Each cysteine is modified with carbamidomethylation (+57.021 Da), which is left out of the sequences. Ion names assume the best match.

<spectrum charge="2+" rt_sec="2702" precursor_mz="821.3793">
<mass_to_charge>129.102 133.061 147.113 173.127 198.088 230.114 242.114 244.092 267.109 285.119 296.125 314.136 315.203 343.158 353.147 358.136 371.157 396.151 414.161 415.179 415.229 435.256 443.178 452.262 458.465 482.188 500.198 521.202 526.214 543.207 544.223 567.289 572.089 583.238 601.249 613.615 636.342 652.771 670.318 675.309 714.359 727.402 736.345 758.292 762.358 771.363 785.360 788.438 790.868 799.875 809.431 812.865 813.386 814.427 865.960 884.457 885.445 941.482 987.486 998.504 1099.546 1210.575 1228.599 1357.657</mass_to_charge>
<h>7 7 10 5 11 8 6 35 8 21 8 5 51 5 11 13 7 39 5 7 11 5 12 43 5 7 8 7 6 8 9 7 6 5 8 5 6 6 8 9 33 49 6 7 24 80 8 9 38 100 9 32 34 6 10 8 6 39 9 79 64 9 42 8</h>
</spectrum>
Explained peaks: 147.113 (y1 +K), 315.203 (y3 +PA), 452.262 (y4 +H), 567.289 (y5 +D), 714.359 (y6 +F), 884.457 (y8 +AV), 941.482 (y9 +G), 998.504 (y10 +G), 1099.546 (y11 +T), 1228.599 (y12 +E), 1357.657 (y13 +E), 771.363 (y15^2+ +PS), 198.088 (b2 +[Carbamyl]-GP), 285.119 (b3 +S), 414.161 (b4 +E), 543.207 (b5 +E), 758.292 (b8 +TGG), 129.102 (y1-H2O), 1210.575 (y12-H2O), 670.318 (y13-H2O^2+), 762.358 (y15-H2O^2+), 267.109 (b3-H2O), 396.151 (b4-H2O), 812.865 (parent-NH3^2+), 296.125 (int(PSE-H2O)), 314.136 (int(PSE)), 443.178 (int(PSEE)), 544.223 (int(PSEET)), 601.249 (int(PSEETG))
What it could be: {"[Carbamyl]-GPSEETGGAVFDHPAK": "99%"}
Monoisotopic mass: 1640.7431 Da; Precursor error: +0.6 ppm; Matched intensity: 59%; Source protein: Cyclin-T1 (CCNT1, O60563); Species: Homo sapiens; Order not shown by the fragments: A9-V10, P14-A15

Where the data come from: The sample derives from Homo sapiens. The sample: strain: U2OS; treatment: hydroxyurea; time: 24 h; extract: His10-SUMO-2 conjugate purification (denaturing). Enzyme used for proteolysis: trypsin. The peptide ions were fragmented by HCD.